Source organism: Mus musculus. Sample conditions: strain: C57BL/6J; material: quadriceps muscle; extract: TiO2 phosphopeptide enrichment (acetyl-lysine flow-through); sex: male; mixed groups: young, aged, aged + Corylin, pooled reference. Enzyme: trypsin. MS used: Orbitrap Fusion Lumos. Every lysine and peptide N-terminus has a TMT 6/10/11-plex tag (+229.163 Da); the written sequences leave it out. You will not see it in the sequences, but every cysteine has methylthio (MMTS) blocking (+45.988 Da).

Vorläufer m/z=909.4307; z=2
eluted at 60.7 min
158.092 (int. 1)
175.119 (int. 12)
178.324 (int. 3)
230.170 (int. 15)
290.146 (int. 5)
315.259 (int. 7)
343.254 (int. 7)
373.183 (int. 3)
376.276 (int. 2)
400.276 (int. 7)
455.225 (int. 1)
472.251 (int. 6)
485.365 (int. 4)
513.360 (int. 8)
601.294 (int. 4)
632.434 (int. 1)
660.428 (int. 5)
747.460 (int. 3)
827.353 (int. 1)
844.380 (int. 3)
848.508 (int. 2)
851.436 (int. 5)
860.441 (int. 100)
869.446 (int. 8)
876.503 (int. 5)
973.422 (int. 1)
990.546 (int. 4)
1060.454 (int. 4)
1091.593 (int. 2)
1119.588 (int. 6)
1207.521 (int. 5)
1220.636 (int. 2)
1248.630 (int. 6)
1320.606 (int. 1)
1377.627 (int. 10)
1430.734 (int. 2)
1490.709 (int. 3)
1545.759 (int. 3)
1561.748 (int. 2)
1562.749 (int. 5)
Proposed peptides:
* IGIFSENEEVT[+79.9663]DR	near certain, 99%
Mods: phosphorylation on T11
Error: +1.2 ppm
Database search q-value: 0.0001
Protein match: Sarcoplasmic/endoplasmic reticulum calcium ATPase 1 (Atp2a1, Q8R429)
Protein positions: 639-651
Residues whose order the peaks leave open: V10-T11
Fragment assignments: 860.441 = precursor-H3PO4++ | 230.170 = tag ion | 175.119 = y1+ | 1377.627 = y12-H3PO4+ | 513.360 = b3+ | 343.254 = b1+ | 400.276 = b2+ | 315.259 = a1+ | 1119.588 = b8+ | 1248.630 = b9+ | 472.251 = y4-H3PO4+ | 660.428 = b4+ | 1207.521 = y10-H3PO4+ | 876.503 = b6+ | 290.146 = y2+ | 485.365 = a3+ | 990.546 = b7+ | 1060.454 = y9-H3PO4+ | 601.294 = y5-H3PO4+ | 844.380 = y7-H3PO4+ | 1545.759 = b12-H3PO4+ | 373.183 = y3-H3PO4+ | 747.460 = b5+ | 1091.593 = a8+ | 1430.734 = b11-H3PO4+ | 1220.636 = a9+ | 848.508 = a6+ | 158.092 = y1-NH3+ | 632.434 = a4+ | 1320.606 = y11-H3PO4+ | 973.422 = y8-H3PO4+